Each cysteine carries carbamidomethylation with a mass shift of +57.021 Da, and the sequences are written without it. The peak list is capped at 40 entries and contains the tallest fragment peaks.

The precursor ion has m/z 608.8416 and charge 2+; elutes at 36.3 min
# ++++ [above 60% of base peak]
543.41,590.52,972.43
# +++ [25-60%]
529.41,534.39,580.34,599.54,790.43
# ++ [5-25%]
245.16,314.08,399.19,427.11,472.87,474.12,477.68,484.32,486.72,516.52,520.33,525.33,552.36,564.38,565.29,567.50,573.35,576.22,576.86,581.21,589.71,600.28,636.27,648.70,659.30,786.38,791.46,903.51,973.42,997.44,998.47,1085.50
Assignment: SPELGKSSSVLL (confidence 0.99)
Molecular formula: C53H93N13O19 | Mass error: -2.0 ppm | Backbone bonds with an ion: 7 of 11 | Observed mass: 1215.669 Da | Termini: one end was not made by the enzyme | Order not fixed by the main ion series: P2-E3, K6-S8, S9-V10
Peaks accounted for: y2 245.16, y8 790.43, y9 903.51, y11^2+ 565.29, b3 314.08, b4 427.11, b5 484.32, b8 786.38, b10 972.43, b10^2+ 486.72, b11 1085.50, b11^2+ 543.41, a4 399.19, p-H2O^2+ 599.54, y8 13C 791.46, b10 13C 973.42

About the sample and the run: Sample conditions: run type: standard; material: synthetic tryptic peptide pool. Setup: Orbitrap Fusion ETD, CID. The fragment scans are low resolution (about ±0.5 m/z). No biological sample was used; the peptides were synthesised.